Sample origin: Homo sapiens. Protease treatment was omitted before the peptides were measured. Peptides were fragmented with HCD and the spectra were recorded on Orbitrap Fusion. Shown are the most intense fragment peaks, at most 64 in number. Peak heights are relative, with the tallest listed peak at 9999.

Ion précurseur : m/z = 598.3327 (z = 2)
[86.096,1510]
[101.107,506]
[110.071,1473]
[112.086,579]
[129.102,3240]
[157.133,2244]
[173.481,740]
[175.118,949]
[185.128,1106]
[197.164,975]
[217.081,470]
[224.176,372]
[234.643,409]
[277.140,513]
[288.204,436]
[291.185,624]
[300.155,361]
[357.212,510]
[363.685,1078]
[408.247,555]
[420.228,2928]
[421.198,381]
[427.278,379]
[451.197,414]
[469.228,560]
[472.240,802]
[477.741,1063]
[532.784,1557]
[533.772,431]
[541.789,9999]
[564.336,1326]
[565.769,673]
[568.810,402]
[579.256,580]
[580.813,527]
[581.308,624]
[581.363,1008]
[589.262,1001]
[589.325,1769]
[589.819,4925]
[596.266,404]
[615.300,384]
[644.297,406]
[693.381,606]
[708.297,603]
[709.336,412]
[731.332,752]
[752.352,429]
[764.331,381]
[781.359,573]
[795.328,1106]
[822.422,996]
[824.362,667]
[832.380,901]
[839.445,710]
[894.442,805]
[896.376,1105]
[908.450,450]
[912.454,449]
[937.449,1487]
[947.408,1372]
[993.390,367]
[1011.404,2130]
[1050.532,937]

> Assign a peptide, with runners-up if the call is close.
KLDEEHRRL
Estimated confidence: 0.99

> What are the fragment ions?
prec-NH3++ (589.819), y6++ (420.228), prec-H2O++ (589.325), b8++ (532.784), imm(L/I) (86.096), y7-NH3 (937.449), imm(H) (110.071), y4-NH3 (564.336), y7++ (477.741), y4 (581.363), y6-NH3 (822.422), y8-NH3 (1050.532), y6 (839.445), y4++ (291.185), y5-NH3 (693.381), imm(R-NH3) (112.086), b4-NH3 (469.228), b3 (357.212), a1 (101.107), b7 (908.450), y2 (288.204), b6 (752.352), b5 (615.300), y3-NH3 (427.278), b2-H2O (224.176)